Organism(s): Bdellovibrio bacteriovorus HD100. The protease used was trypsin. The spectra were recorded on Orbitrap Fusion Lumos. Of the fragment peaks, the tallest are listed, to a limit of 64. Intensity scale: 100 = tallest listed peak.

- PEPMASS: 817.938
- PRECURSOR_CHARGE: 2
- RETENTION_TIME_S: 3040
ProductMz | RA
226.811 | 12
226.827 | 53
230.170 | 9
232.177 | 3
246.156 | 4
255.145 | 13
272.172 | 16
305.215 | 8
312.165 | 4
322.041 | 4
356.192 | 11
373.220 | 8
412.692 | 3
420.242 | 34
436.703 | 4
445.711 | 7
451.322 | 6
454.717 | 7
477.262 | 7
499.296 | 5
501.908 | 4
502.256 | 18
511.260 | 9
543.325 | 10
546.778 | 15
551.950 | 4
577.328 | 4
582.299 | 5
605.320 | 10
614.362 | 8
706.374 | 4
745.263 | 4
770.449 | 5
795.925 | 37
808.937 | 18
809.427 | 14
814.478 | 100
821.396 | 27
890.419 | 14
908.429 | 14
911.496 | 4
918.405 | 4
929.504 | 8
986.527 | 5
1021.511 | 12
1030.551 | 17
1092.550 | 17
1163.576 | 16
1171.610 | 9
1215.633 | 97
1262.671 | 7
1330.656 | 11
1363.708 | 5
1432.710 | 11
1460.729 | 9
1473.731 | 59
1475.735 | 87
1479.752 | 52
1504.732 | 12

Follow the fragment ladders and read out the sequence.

The neutral mass calculated from the precursor m/z 817.938 and charge 2+ is 1633.861 Da.

The y ions, taken from the C-terminus, build up from water plus a proton (19.018):
y2 272.172: +253.154 = perhaps P + R (order unknown)
y3 373.220: +101.048 = T
y5 543.325: +170.105 = perhaps A + V, or G + L/I (order unknown)
y6 614.362: +71.037 = A
y8 814.478: +200.116 = perhaps L/I + S, or T + V (order unknown)
y9 929.504: +115.026 = D
y10 1030.551: +101.047 = T
y12 1215.633: +185.082 = perhaps A + N, or G + Q (order unknown)
Spacing between the final y ion and MH+: 419.24 = D with the terminal +304.21

b-ion series, N-terminus onward, starting at 1.007 (a proton):
b1 420.242: +419.235 = D with the terminal +304.21
b2 477.262: +57.020 = G
b3 605.320: +128.058 = Q
b4 706.374: +101.054 = T
b5 821.396: +115.022 = D
b6 908.429: +87.033 = S
b7 1021.511: +113.082 = L/I
b8 1092.550: +71.039 = A
b9 1163.576: +71.026 = A
b11 1363.708: +200.132 = perhaps L/I + S, or T + V (order unknown)
MH+ less water exceeds the last b ion by 253.15, corresponding to perhaps P + R (order unknown)

The complement of y 373.220 lies 99.08 from b 1163.576: V

Reading, N- to C-terminus: [+304.2071]-DGQTDSLAAVT<253.154> (unresolved stretches are given as masses). Any L could be I.

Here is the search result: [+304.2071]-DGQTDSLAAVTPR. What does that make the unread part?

PR accounts for the 253.154 gap (calc. 253.154).
The whole peptide comes to 1633.860 Da, against 1633.861 measured.

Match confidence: very strong
Fragment matches:
ion	m/z
y2-17	255.145
y2	272.172
intact tag	305.215
y3-17	356.192
y3	373.220
b1	420.242
b2	477.262
y5	543.325
a3	577.328
b3	605.320
y6	614.362
b4	706.374
p-18(2+)	808.937
p-17(2+)	809.427
y8	814.478
b5	821.396
b6-18	890.419
b6	908.429
y9-18	911.496
y9	929.504
b7	1021.511
y10	1030.551
b8	1092.550
b9	1163.576
y12	1215.633
b11	1363.708